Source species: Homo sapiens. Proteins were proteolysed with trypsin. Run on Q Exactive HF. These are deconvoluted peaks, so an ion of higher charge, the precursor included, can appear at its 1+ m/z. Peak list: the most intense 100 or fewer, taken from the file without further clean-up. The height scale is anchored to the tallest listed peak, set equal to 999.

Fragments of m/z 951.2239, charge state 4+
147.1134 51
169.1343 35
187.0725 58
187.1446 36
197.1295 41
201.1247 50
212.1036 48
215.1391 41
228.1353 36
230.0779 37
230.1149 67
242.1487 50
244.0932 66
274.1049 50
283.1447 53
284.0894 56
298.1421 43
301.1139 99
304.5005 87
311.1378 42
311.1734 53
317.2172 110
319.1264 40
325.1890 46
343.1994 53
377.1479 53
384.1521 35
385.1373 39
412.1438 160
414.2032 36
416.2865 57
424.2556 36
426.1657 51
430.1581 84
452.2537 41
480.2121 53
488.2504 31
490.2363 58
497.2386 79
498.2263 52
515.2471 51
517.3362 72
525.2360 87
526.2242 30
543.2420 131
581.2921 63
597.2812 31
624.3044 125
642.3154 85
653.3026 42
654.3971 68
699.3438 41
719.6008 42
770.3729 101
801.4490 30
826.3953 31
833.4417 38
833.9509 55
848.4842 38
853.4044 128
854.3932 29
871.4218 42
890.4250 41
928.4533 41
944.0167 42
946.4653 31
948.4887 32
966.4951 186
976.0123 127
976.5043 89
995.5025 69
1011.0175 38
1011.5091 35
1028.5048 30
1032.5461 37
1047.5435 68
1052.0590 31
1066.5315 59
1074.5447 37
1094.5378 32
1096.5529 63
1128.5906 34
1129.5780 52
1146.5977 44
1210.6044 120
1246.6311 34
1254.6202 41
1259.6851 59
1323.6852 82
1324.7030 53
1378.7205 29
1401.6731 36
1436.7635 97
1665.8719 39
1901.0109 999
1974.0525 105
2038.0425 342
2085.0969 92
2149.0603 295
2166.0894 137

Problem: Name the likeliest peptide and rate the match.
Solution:
1. EGDQIVGATIYFDNLQSGEVTQLLNTM(+15.99)GHHTVGLK (prob. 99%)

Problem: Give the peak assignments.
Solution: 2038.0425 y19, 2149.0603 y20-NH3, 966.4951 b10-H2O, 412.1438 b4-H2O, 2166.0894 y20, 543.2420 b5, 853.4044 b9-H2O, 976.0123 y18²⁺, 624.3044 b6-H2O, 1210.6044 y11, 317.2172 y3, 1974.0525 y19-CH4SO, 770.3729 b8, 301.1139 int GDQ, 1436.7635 y13, 525.2360 b5-H2O, 642.3154 b6, 430.1581 b4, 1323.6852 y12, 517.3362 y5, 995.5025 y9, 654.3971 y6, 230.1149 int TQ, 244.0932 int DQ, 1096.5529 y10, 1259.6851 y12-CH4SO, 187.0725 b2, 416.2865 y4, 284.0894 b3-H2O, 833.9509 y15²⁺+i, 343.1994 int TQL, 377.1479 int FDN, 283.1447 int YF-CO, 515.2471 a5, 426.1657 int YFD, 147.1134 y1, 242.1487 int QI, 201.1247 int VT, 274.1049 a3, 212.1036 int TQ-H2O, 325.1890 int TQL-H2O, 1146.5977 y11-CH4SO, 944.0167 y18-CH4SO²⁺, 871.4218 b9, 311.1378 int YF, 699.3438 b7, 1254.6202 y23²⁺, 197.1295 int TI-H2O, 215.1391 int TI, 1665.8719 y15, 833.4417 y15²⁺, 1011.0175 y19-NH3²⁺, 848.4842 y8, 1074.5447 y20-H2O²⁺, 230.0779 int DN, 187.1446 int TI-CO, 228.1353 int NL, 597.2812 y11-NH3²⁺, 526.2242 b5-NH3, 801.4490 y15-CH4SO²⁺, 854.3932 b9-NH3

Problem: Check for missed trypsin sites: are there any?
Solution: The peptide contains none.

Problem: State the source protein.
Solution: Neuroblast differentiation-associated protein AHNAK (AHNAK, Q09666), residues 51 to 85.

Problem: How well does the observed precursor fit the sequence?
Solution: Computed m/z 951.2243, giving -0.4 ppm error.

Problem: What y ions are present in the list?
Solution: y1, y3, y4, y5, y6, y8, y9, y10, y11, y12, y13, y15, y18, y19, y20 and y23.